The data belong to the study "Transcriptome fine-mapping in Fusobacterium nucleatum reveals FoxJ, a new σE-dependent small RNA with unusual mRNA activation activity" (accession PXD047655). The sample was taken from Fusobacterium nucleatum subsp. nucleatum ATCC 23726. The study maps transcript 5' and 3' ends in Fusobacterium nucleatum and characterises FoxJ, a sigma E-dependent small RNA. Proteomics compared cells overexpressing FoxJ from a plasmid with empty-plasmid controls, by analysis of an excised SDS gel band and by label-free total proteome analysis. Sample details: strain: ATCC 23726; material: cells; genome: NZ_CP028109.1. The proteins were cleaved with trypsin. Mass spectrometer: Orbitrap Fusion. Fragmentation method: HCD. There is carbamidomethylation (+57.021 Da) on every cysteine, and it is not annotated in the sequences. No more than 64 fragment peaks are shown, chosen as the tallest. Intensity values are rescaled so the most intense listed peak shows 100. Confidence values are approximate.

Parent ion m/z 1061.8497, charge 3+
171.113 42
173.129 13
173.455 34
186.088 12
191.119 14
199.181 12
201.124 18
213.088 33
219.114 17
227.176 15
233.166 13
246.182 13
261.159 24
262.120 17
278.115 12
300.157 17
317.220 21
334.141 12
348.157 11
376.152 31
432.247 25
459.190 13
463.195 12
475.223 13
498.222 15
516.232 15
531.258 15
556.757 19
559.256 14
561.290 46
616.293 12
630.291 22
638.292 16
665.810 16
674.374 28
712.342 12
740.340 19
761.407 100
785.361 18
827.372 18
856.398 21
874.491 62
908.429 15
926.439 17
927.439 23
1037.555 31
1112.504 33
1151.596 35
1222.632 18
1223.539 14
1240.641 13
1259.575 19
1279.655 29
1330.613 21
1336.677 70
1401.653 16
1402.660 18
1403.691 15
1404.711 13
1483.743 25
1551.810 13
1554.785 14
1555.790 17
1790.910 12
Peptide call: GIEPDYVAGHSVGEFAAFGGANYLSIEDAVK [very high, 99%]
Modifications: none | Theoretical neutral mass: 3182.5197 Da | Precursor mass error: +2.4 ppm | Intensity explained: 57% | Measured neutral mass: 3182.527 Da | Stretches of unproven order: G1-I2, P4-A16, V30-K31
Interpreted peaks: 246.18 [y2], 317.22 [y3], 432.25 [y4], 561.29 [y5], 674.37 [y6], 761.41 [y7], 874.49 [y8], 1037.56 [y9], 1151.60 [y10], 1222.63 [y11], 1279.66 [y12], 1336.68 [y13], 1483.74 [y14], 1554.79 [y15], 171.11 [b2], 300.16 [b3], 173.13 [int(LS-CO)], 186.09 [int(AN)], 191.12 [int(FA-CO)], 201.12 [int(LS)], 213.09 [int(PD)], 219.11 [int(FA)], 262.12 [int(FGG)], 278.12 [int(NY)], 334.14 [int(GEF)], 348.16 [int(EFA)], 376.15 [int(PDY)], 475.22 [int(PDYV)], 1555.79 [y15 M+1]